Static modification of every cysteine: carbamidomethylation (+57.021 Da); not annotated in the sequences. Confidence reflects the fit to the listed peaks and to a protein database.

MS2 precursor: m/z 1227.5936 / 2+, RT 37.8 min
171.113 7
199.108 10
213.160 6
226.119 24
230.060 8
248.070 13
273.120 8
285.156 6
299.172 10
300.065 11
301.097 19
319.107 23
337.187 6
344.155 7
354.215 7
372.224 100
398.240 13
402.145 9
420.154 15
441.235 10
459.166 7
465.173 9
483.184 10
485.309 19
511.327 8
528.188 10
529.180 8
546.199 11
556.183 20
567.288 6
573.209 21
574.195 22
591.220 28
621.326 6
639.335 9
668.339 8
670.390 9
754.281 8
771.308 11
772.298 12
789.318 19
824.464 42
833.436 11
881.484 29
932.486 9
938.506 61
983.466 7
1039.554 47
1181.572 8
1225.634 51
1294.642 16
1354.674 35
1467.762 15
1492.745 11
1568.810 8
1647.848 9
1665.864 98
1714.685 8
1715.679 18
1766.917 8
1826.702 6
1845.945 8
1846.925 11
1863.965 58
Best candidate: CSATGNPTPTLEWTGGPGGQLPQK (99%)
Theoretical neutral mass: 2453.1645 Da; Precursor mass error: +3.3 ppm; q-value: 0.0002; Measured neutral mass: 2453.173 Da; Order not fixed by the main ion series: C1-S2, G5-N6, P17-G18, G19-Q20, P22-K24
Identified fragments:
171.113	PT-CO internal
199.108	PT internal
226.119	PQ internal
230.060	b2-H2O
248.070	b2
273.120	TGN internal
299.172	GQL internal
301.097	b3-H2O
319.107	b3
344.155	ATGN internal
354.215	y3-H2O
372.224	y3
402.145	b4-H2O
420.154	b4
441.235	PTLE internal
459.166	b5-H2O
485.309	y4
573.209	b6-H2O
574.195	b6-NH3
591.220	b6
639.335	PTPTLE internal
670.390	y6
771.308	b8-H2O
772.298	b8-NH3
789.318	b8
824.464	y8
833.436	y16++
881.484	y9
932.486	y18++
938.506	y10
1039.554	y11
1225.634	y12
1354.674	y13
1467.762	y14
1568.810	y15
1647.848	y16-H2O
1665.864	y16
1766.917	y17
1845.945	y18-H2O
1846.925	y18-NH3
1863.965	y18

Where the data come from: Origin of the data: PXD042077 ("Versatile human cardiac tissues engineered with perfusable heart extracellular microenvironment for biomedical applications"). Origin (species): Sus scrofa domesticus. Recorded for this sample: material: decellularized heart extracellular matrix hydrogel. Protease: trypsin. The instrument in this experiment was Q Exactive HF; ions were fragmented by HCD.